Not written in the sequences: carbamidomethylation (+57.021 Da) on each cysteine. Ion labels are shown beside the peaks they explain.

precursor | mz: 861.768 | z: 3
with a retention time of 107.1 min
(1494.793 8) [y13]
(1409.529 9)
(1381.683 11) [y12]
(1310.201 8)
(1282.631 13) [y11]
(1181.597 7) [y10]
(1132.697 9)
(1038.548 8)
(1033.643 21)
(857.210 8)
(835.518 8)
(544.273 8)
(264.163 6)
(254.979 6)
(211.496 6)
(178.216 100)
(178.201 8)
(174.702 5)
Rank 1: EMATISEDVIIVTSSLTK(+114.04)DMTGK [about even]; alternatively EMATISEDVIIVTSSLTKDMTGK(+114.04) [less likely]
The site of the modification is ambiguous.

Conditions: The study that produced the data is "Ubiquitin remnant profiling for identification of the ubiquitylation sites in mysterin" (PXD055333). The biological source of the sample is Homo sapiens. Sample details: strain: HEK293T; material: cells; extract: K-ε-GG ubiquitin remnant peptide enrichment. The digesting enzyme was trypsin. Tandem mass spectra were obtained on Orbitrap Fusion Lumos by means of HCD fragmentation.